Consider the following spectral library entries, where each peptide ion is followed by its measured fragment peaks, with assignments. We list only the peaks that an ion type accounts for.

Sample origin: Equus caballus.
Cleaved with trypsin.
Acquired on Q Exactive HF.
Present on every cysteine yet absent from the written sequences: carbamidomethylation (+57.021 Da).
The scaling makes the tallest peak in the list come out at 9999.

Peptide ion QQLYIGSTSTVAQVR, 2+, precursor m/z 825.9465
136.076 [3032] (Imm-Y)
175.119 [2265] (y1)
239.114 [3452] (b2-H2O)
240.098 [3064] (b2-NH3)
257.124 [2129] (b2)
352.198 [1084] (b3-H2O)
353.182 [5048] (b3-NH3)
370.208 [1149] (b3)
473.284 [918] (y4)
515.262 [1929] (b4-H2O)
861.477 [868] (y8)
948.509 [757] (y9)
1005.535 [9999] (y10)
1118.616 [3935] (y11)
1281.678 [2776] (y12)
1394.760 [2505] (y13)
Assignment confidence: confident